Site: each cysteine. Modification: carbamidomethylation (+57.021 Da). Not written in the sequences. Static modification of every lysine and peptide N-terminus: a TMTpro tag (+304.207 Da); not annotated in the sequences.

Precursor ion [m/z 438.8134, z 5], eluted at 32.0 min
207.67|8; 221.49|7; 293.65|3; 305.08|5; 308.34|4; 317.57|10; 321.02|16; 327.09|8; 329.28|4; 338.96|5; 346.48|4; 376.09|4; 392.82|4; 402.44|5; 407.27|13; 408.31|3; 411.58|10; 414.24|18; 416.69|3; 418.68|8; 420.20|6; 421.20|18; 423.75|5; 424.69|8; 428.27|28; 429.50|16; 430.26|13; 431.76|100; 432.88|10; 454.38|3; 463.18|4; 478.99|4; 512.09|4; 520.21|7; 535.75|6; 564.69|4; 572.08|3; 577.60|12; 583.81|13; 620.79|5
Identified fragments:
376.09 → y4
463.18 → y5
520.21 → y6
577.60 → y12^2
620.79 → y13^2
583.81 → y19^3
407.27 → b6^2
414.24 → a1 or y13^3
Likeliest peptide: HGSGLGHSSSHGQHGSGSGR
How sure: 99%
Lower-ranked matches: none found
Modified residues: only the fixed ones
Formula: C81[13C]7H137N33[15N]2O31
Backbone bonds with an ion: 7 of 19
From protein: Hornerin (HRNR, Q86YZ3)
Protein's organism: Homo sapiens
Observed mass: 2189.031 Da

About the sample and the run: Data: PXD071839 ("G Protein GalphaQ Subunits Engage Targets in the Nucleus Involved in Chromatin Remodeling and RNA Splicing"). Material from Homo sapiens was analysed. Sample conditions: strain: HEK293A; material: cells; extract: streptavidin pulldown of biotinylated proteins; multiplexed conditions: Galphaq(Q209L)-TurboID, Galphaq(wild type)-TurboID, TurboID-CaaX control. The sample was digested using trypsin. Fragment spectra were generated by CID and measured on Orbitrap Fusion. Low-resolution MS/MS; allow 0.5 m/z on fragment masses.